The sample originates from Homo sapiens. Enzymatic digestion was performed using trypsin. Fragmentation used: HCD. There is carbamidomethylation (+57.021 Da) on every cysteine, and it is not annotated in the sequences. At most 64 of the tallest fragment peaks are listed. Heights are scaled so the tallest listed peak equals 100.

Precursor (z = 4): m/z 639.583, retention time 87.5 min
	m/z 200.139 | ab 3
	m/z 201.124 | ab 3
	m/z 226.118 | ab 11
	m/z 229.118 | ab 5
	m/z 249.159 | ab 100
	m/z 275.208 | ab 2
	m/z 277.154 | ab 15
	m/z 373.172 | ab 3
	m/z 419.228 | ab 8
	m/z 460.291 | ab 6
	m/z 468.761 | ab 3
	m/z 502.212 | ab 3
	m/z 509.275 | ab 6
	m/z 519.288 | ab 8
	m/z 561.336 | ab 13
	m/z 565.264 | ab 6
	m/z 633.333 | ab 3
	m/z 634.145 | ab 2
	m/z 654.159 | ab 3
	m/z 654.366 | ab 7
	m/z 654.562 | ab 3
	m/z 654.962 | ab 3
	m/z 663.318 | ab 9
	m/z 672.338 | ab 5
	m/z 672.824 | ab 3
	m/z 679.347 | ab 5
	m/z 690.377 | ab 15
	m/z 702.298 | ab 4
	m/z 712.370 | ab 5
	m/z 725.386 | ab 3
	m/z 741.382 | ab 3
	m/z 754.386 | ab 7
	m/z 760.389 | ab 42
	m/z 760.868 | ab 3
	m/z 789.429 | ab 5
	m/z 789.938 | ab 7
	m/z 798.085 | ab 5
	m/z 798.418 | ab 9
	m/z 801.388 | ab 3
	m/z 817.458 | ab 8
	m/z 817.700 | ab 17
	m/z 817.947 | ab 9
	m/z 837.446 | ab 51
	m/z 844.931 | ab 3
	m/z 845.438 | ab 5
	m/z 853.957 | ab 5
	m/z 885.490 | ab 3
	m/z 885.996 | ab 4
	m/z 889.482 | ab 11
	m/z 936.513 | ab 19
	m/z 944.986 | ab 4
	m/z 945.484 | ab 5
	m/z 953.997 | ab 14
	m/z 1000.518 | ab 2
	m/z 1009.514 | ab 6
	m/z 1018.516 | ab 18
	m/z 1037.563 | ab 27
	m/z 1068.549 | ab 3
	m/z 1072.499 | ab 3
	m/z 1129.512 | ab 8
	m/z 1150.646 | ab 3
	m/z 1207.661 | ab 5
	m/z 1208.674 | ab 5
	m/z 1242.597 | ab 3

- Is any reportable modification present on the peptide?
  None.

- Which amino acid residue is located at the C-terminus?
  Lysine [K].

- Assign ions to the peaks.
  y2+ +KK at 275.208; y4+ +GQ at 460.291; y5+ +T at 561.336; y6+ +E at 690.377; y7+ +F at 837.446; y7++ at 419.228; y8+ +V at 936.513; y8++ at 468.761; y9+ +T at 1037.563; y9++ at 519.288; y10+ +L at 1150.646; y11+ +G at 1207.661; y13++ +NQ at 725.386; y14++ +K at 789.429; y15++ +E at 853.957; y16++ +A at 889.482; y17++ +E at 953.997; y18++ +E at 1018.516; y18+++ at 679.347; y19+++ +V at 712.370; y20+++ +S at 741.382; y21+++ +G at 760.389; y22+++ +I at 798.085; b2+ +YI at 277.154; y15-NH3++ at 845.438; y17-H2O++ at 944.986; y17-NH3++ at 945.484; y18-H2O++ at 1009.514; b15-H2O++ at 801.388; a2+ at 249.159; internal-TV at 201.124; internal-VE at 229.118; internal-GSVE at 373.172; y14++ isotope at 789.938; y22+++ isotope at 798.418; y11+ isotope at 1208.674

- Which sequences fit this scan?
  YIGSVEEAEKNQGLTVFETGQKK (0.99)

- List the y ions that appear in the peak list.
  y2, y4, y5, y6, y7, y8, y9, y10, y11, y13, y14, y15, y16, y17, y18, y19, y20, y21 and y22.

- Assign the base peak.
  Ion a2+ is the peak at m/z 249.159: the first 2 residues (YI), charge 1+, minus CO.

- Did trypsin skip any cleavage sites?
  2 missed: after K10 and K22.

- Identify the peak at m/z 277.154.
  The signal at m/z 277.154 is annotated b2+: the first 2 residues (YI), charge 1+.